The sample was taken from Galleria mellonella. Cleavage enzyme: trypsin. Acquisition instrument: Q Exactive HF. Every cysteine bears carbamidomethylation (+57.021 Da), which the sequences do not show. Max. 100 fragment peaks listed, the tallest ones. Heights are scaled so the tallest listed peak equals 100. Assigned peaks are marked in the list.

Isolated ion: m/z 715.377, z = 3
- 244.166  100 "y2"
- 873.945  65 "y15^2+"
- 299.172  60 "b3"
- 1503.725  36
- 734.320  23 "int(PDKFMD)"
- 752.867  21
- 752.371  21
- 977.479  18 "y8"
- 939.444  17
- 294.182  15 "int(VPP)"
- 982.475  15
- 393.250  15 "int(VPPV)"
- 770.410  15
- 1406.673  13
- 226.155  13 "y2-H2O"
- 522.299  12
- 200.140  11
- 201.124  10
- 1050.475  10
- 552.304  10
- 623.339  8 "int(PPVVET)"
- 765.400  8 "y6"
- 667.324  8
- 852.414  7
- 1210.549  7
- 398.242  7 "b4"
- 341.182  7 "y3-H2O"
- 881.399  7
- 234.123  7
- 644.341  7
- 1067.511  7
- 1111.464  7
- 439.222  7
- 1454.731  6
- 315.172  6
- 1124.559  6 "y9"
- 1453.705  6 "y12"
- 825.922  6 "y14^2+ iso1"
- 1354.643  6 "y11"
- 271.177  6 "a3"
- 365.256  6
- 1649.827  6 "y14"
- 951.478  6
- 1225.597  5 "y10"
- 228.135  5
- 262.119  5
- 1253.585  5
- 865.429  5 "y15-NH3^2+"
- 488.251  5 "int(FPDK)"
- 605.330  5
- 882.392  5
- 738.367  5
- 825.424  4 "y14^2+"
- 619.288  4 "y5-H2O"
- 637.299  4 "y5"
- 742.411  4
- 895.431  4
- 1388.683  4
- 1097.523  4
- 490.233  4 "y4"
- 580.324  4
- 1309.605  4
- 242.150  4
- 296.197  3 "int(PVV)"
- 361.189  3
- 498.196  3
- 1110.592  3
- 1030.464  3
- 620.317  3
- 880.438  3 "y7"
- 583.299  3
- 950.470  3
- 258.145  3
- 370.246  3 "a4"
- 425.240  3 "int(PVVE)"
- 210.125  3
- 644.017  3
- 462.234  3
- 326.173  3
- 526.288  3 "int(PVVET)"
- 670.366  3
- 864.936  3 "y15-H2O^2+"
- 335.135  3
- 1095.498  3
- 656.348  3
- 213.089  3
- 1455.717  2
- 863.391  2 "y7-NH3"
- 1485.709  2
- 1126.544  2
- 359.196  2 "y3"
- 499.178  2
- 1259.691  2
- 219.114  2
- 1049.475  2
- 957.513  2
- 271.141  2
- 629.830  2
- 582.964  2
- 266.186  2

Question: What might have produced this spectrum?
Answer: GLQVPPVVETFPDKFMDPK
Conf.: very strong
Other possibilities: none close